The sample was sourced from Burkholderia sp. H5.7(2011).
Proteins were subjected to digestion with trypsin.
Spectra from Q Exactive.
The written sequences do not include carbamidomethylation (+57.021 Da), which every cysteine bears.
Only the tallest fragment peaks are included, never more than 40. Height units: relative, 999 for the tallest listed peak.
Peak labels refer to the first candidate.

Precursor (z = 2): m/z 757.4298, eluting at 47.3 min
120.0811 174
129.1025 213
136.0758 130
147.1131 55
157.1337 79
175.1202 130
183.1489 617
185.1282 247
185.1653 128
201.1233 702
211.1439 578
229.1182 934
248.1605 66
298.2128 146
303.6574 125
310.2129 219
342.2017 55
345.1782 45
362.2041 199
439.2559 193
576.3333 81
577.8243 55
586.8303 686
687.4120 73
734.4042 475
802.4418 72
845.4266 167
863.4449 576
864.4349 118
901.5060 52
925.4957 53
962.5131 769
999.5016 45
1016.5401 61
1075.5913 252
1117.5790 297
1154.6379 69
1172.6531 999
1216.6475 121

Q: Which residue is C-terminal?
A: Lysine, i.e. K.

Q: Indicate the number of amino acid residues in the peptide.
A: 14 residues.

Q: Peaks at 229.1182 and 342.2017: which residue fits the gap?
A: For a gap of 113.0835, the match is leucine or isoleucine (L/I), with residue mass 113.0841.

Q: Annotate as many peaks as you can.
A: y1 = 147.1131; y2 = 248.1605; y3 = 362.2041; y5 = 576.3333; y7 = 734.4042; y8 = 863.4449; y9 = 962.5131; y10 = 1075.5913; y11 = 1172.6531; y11²⁺ = 586.8303; b2 = 229.1182; b3 = 342.2017; b4 = 439.2559; y1-H2O = 129.1025; y3-NH3 = 345.1782; y8-H2O = 845.4266; y11-H2O = 1154.6379; y11-H2O²⁺ = 577.8243; a2 = 201.1233; int(LP-CO) = 183.1489; int(LP) = 211.1439; int(PLV) = 310.2129

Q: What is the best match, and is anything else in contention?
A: DLLPLVEGTTINTK
Estimated probability: 99%

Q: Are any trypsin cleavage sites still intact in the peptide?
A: No site was missed.

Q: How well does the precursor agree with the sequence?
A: Theoretical m/z 757.4272; mass error +3.4 ppm.

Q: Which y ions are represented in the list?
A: y1, y2, y3, y5, y7, y8, y9, y10 and y11.

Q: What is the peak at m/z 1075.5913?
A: Identity of m/z 1075.5913: y10 - the last 10 residues (LVEGTTINTK), charge 1+.